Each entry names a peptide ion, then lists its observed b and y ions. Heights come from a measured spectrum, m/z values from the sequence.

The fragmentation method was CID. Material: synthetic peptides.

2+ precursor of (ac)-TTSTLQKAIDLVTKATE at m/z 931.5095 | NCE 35
433.193	7	b4+
437.237	2	b8++
448.240	21	y4+
493.779	6	b9++
495.279	7	y9++
530.798	13	y10++
546.277	12	b5+
549.288	47	y5+
551.293	6	b10++
594.845	2	y11++
607.835	6	b11++
648.356	20	y6+
657.369	7	b12++
658.875	3	y12++
674.336	3	b6+
707.893	19	b13++
715.417	3	y13++
761.440	55	y7+
765.940	5	y14++
771.940	4	b14++
802.430	4	b7+
807.459	86	b15++
809.457	9	y15++
857.983	52	b16++
859.980	9	y16++
873.468	44	b8+
876.467	28	y8+
986.552	42	b9+
989.551	16	y9+
1060.589	29	y10+
1101.579	100	b10+
1188.683	23	y11+
1214.663	13	b11+
1313.731	39	b12+
1316.742	11	y12+
1414.779	21	b13+
1429.826	5	y13+
1530.874	2	y14+
1542.874	8	b14+
1617.906	1	y15+

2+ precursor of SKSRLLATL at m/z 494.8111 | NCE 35
216.134	9	b2+
233.150	25	y2+
303.166	1	b3+
304.187	5	y3+
343.732	7	y6++
378.740	13	b7++
417.271	1	y4+
429.264	100	b8++
451.295	5	y8++
459.267	10	b4+
530.355	3	y5+
572.352	7	b5+
685.436	42	b6+
686.456	17	y6+
756.473	51	b7+
773.488	42	y7+
857.520	10	b8+

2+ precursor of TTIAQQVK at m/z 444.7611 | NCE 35
147.113	4	y1+
203.103	31	b2+
246.181	3	y2+
316.187	5	b3+
343.713	18	y6++
374.240	4	y3+
387.224	6	b4+
394.237	3	y7++
502.298	15	y4+
515.282	2	b5+
573.336	51	y5+
643.341	2	b6+
686.420	100	y6+
742.409	7	b7+

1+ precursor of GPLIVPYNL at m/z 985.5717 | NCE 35
381.250	2	b4+
409.208	1	y3+
480.318	19	b5+
506.261	100	y4+
577.371	3	b6+
605.329	16	y5+
718.413	4	y6+
740.434	8	b7+
831.497	1	y7+
854.477	13	b8+
928.550	3	y8+

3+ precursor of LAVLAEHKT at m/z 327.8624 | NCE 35
185.128	15	b2+
284.197	2	b3+
293.153	1	y5++
349.695	10	y6++
385.219	1	y3+
399.229	100	y7++
434.748	59	y8++
585.299	5	y5+

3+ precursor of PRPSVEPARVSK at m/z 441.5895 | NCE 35
147.113	3	y1+
167.110	1	y3++
219.627	3	b4++
234.145	2	y2+
254.161	22	b2+
269.161	7	b5++
329.206	100	y6++
333.213	58	y3+
351.214	2	b3+
382.208	6	b7++
393.727	6	y7++
417.727	3	b8++
486.777	1	y9++
489.314	5	y4+
495.778	10	b9++
535.304	14	y10++
537.314	53	b5+
545.312	8	b10++
560.352	12	y5+
588.828	21	b11++
613.354	2	y11++
657.404	93	y6+
666.357	59	b6+
786.447	4	y7+

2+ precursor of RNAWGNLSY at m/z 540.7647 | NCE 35
182.081	40	y1+
269.113	66	y2+
271.151	3	b2+
342.188	13	b3+
382.197	8	y3+
406.712	24	b7++
450.228	95	b8++
496.240	4	y4+
528.268	22	b4+
553.262	8	y5+
585.289	5	b5+
699.332	18	b6+
739.341	11	y6+
810.378	2	y7+
812.416	100	b7+
899.448	83	b8+

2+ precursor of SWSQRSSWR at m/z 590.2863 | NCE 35
175.119	23	y1+
274.119	58	b2+
346.185	8	y5++
361.198	27	y2+
410.215	15	y6++
448.230	27	y3+
453.731	27	y7++
489.209	15	b4+
503.230	15	b8++
535.262	88	y4+
546.770	31	y8++
645.310	42	b5+
691.363	4	y5+
732.342	27	b6+
819.374	38	b7+
906.454	8	y7+
1005.454	100	b8+

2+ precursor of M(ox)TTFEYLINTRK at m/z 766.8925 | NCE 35
249.090	18	b2+
303.214	4	y2+
350.138	4	b3+
372.740	9	y6++
404.262	17	y3+
454.272	4	y7++
497.206	2	b4+
518.305	81	y4+
592.327	21	y9++
626.249	12	b5+
631.389	82	y5+
642.851	22	y10++
693.375	22	y11++
744.473	100	y6+
789.312	5	b6+
902.396	23	b7+
907.536	83	y7+
1015.480	14	b8+
1036.579	59	y8+
1129.523	2	b9+
1183.647	42	y9+
1230.571	3	b10+
1284.695	29	y10+
1385.742	2	y11+
1386.672	12	b11+

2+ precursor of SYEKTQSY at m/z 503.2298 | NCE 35
182.081	12	y1+
251.103	39	b2+
269.113	16	y2+
380.145	12	b3+
397.172	2	y3+
412.693	4	b7++
459.714	5	y7++
609.288	4	b5+
626.314	25	y5+
737.346	29	b6+
755.357	100	y6+
824.378	23	b7+

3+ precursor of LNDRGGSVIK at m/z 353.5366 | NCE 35
130.602	1	y2++
147.113	2	y1+
228.134	5	b2+
260.197	2	y2+
359.265	3	y3+
400.206	1	b8++
416.238	37	y8++
456.749	1	b9++
473.259	100	y9++

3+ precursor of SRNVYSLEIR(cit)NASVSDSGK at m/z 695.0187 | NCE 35
204.134	1	y2+
291.166	10	y3+
358.183	1	b3+
406.193	21	y4+
410.719	3	b7++
432.707	3	y9++
457.252	7	b4+
475.241	23	b8++
493.225	70	y5+
511.249	15	y10++
531.783	29	b9++
567.791	29	y11++
592.294	32	y6+
610.325	36	b10++
620.315	13	b5+
632.312	7	y12++
667.347	29	b11++
679.326	100	y7+
702.865	11	b12++
707.347	6	b6+
732.370	8	y14++
746.381	19	b13++
750.363	30	y8+
795.915	29	b14++
813.902	3	y15++
820.431	16	b7+
839.431	25	b15++
863.436	2	y16++
864.406	75	y9+
896.945	16	b16++
940.461	14	b17++
949.474	51	b8+
968.972	6	b18++
1021.491	20	y10+
1062.558	20	b9+
1134.575	5	y11+
1219.643	3	b10+
1263.618	2	y12+